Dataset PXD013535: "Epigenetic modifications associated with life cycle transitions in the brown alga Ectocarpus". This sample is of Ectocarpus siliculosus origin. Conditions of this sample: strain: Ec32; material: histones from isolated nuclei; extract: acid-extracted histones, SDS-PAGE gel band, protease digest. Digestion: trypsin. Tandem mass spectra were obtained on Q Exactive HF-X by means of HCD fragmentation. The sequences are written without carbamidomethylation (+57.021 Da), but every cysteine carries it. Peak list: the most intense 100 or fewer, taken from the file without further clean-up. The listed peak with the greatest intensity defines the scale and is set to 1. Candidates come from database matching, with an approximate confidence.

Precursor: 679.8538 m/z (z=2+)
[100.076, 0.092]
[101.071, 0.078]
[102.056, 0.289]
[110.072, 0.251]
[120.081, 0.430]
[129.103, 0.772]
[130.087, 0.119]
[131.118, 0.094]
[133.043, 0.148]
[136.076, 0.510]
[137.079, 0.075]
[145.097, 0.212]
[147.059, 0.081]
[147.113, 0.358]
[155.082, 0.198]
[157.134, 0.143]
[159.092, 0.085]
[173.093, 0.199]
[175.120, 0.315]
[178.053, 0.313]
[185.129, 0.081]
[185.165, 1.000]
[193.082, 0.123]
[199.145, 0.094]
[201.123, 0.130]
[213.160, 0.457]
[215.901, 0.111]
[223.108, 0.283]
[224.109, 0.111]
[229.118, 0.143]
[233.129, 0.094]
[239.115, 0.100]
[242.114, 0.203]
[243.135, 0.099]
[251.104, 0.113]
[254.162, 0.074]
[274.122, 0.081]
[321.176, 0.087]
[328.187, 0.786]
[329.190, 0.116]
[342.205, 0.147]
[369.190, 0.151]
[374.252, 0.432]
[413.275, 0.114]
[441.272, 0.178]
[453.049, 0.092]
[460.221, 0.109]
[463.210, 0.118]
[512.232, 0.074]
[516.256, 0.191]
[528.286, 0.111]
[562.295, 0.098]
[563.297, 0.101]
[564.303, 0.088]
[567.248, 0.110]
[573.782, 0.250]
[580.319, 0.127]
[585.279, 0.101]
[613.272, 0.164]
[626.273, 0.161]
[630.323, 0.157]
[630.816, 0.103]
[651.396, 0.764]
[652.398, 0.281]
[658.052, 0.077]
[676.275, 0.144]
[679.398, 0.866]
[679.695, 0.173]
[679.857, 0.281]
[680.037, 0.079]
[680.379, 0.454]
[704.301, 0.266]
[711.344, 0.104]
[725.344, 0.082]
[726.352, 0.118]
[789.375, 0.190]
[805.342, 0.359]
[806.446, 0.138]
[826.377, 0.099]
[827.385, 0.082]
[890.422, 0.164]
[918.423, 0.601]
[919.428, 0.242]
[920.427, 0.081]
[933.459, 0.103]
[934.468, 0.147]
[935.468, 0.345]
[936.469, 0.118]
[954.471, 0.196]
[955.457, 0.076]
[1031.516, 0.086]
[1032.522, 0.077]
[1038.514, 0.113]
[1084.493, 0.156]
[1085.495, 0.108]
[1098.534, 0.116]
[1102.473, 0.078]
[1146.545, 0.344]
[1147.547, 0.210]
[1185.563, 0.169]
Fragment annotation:
193.08 y_2 +SS
321.18 y_3 +K
567.25 y_5 +MD
704.30 y_6 +H
805.34 y_7 +T
918.42 y_8 +I
1031.52 y_9 +L
516.26 y_9²⁺
1146.55 y_10 +D
573.78 y_10²⁺
630.32 y_11²⁺ +L
213.16 b_2 +VL
328.19 b_3 +D
441.27 b_4 +L
1038.51 b_9
185.17 a_2
413.28 a_4
679.86 p²⁺
512.23 internal HMDK
110.07 H immonium
329.19 b_3 13C
919.43 y_8 13C
920.43 y_8 13C2
1032.52 y_9 13C
1147.55 y_10 13C
First choice: VLDLITHMDKSS
Confidence: 99%
PTMs: none
Formula: C58H99N15O20S
Calculated mass: 1357.6912 Da
Error: +1.4 ppm
Share of listed intensity explained: 32%
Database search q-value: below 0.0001
Neutral mass: 1357.693 Da